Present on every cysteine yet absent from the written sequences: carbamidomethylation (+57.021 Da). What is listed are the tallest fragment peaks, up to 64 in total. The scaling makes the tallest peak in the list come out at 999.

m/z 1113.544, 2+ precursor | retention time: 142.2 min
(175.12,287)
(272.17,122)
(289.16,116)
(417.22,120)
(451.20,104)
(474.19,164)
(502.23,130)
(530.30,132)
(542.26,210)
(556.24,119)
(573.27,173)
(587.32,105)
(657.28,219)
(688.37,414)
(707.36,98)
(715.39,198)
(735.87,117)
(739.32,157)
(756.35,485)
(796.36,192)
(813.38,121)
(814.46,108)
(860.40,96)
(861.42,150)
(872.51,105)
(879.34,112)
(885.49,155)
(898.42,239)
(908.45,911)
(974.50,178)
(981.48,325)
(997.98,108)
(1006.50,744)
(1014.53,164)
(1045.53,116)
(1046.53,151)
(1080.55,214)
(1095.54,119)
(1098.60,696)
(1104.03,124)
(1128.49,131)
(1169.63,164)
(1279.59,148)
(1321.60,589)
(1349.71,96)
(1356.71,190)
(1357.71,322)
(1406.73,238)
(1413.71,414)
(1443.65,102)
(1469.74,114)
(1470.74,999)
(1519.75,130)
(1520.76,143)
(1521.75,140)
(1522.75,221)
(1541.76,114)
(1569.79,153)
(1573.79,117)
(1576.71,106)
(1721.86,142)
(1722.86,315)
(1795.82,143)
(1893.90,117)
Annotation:
m/z 175.12: y(1)
m/z 289.16: y(2)
m/z 417.22: y(3)
m/z 530.30: y(4)
m/z 688.37: y(6)
m/z 1098.60: y(10)
m/z 1169.63: y(11)
m/z 1413.71: y(13)
m/z 707.36: y(13)^2+
m/z 1470.74: y(14)
m/z 735.87: y(14)^2+
m/z 1569.79: y(15)
m/z 1006.50: y(20)^2+
m/z 657.28: b(7)
m/z 756.35: b(8)
m/z 813.38: b(9)
m/z 1128.49: b(12)
m/z 1349.71: y(13)-CH4SO
m/z 1406.73: y(14)-CH4SO
m/z 1722.86: y(17)-H2O
m/z 974.50: y(20)-CH4SO^2+
m/z 997.98: y(20)-NH3^2+
m/z 739.32: b(8)-NH3
m/z 542.26: int. PSSGNV
Candidate: VDPSSGNVGPM(ox)APEAISALQNR
Probability correct: 99%
Alternative assignments: -
Modifications: oxidation on M11
Chemical formula: C92H152N28O34S
Intensity explained: 48%
Bonds covered: 11 of 21
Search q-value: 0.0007
Observed mass: 2225.073 Da
Stretches of unproven order: V1-D2, P3-N7, P10-M11, P13-I16, S17-A18

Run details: Proteins were digested with trypsin. The fragmentation method was HCD, and the measurements were made on Q Exactive.